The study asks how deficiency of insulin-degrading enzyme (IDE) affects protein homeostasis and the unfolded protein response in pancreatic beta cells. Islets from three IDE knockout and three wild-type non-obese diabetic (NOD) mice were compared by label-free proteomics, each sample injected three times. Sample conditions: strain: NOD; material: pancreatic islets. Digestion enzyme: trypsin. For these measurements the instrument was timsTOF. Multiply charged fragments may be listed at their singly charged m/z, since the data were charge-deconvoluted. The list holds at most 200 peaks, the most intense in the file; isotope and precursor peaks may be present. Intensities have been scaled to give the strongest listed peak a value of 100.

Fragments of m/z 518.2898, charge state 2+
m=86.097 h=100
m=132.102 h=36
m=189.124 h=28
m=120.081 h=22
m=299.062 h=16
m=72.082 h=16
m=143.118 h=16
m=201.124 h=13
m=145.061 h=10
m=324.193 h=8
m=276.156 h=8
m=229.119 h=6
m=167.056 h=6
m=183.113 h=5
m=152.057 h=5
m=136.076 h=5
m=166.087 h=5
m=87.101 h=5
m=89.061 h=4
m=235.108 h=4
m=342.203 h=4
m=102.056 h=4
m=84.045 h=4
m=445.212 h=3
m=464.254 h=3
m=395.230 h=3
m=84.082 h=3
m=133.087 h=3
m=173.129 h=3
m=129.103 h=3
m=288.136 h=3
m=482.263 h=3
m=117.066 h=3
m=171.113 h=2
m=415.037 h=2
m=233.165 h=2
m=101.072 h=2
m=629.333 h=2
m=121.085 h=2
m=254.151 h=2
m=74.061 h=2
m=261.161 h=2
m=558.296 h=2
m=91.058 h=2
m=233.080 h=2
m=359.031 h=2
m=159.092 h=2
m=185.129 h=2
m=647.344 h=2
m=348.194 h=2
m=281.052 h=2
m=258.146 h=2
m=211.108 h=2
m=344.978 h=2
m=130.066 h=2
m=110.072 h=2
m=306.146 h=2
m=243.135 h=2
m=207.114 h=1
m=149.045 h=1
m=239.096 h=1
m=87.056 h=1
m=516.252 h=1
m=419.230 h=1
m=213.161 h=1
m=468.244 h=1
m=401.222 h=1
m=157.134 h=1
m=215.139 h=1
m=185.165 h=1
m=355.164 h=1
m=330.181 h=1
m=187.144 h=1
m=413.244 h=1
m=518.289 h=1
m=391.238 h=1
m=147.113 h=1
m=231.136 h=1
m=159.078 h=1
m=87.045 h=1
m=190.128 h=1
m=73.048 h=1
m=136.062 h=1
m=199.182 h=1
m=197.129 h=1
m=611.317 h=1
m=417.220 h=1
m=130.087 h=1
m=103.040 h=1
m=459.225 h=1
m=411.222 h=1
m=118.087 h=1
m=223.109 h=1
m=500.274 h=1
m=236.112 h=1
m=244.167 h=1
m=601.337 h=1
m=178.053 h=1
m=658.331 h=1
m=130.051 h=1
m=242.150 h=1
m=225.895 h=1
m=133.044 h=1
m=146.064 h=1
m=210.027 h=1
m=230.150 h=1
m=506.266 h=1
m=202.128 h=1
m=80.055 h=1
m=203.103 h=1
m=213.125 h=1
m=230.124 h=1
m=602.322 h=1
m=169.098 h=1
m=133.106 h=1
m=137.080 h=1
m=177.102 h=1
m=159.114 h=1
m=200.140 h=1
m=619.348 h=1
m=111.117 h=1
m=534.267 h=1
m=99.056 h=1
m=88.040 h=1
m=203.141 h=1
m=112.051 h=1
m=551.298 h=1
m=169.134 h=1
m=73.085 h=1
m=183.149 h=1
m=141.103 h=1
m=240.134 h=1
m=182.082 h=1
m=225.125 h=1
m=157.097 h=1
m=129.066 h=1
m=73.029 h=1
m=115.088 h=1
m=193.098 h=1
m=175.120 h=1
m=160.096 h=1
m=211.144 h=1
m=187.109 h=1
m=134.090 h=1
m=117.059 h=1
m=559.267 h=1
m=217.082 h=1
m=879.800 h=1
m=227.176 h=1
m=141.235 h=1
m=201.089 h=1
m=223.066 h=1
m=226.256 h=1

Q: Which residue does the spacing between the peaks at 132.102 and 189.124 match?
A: Subtraction gives 57.022, which matches the residue mass of glycine (G) (57.021).

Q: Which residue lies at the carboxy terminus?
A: Leucine or isoleucine (L/I)

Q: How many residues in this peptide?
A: The peptide has 10 residues.

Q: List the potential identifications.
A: EVLASFISGL - 99%

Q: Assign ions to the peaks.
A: 132.102 is y1; 189.124 is y2; 276.156 is y3; 229.119 is b2; 342.203 is b3; 413.244 is b4; 500.274 is b5; 647.344 is b6; 171.113 is y2-H2O; 258.146 is y3-H2O; 211.108 is b2-H2O; 324.193 is b3-H2O; 395.230 is b4-H2O; 482.263 is b5-H2O; 629.333 is b6-H2O; 102.056 is a1; 201.124 is a2; 619.348 is a6; 518.289 is p^2; 117.066 is int SG-CO; 145.061 is int SG; 157.134 is int LA-CO; 159.078 is int AS; 185.129 is int LA; 185.165 is int VL-CO; 207.114 is int SF-CO; 213.161 is int VL; 233.165 is int FI-CO; 235.108 is int SF; 261.161 is int FI; 288.136 is int ASF-H2O; 306.146 is int ASF; 330.181 is int SFI-H2O; 348.194 is int SFI; 419.230 is int LASF; 72.082 is imm. V; 84.045 is imm. E-H2O; 86.097 is imm. L/I; 120.081 is imm. F; 73.085 is imm. V 13C; 87.101 is imm. L/I 13C; 121.085 is imm. F 13C; 133.106 is y1 13C; 146.064 is int SG 13C; 190.128 is y2 13C; 202.128 is a2 13C; 230.124 is b2 13C; 236.112 is int SF 13C

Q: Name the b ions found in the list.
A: b2, b3, b4, b5 and b6.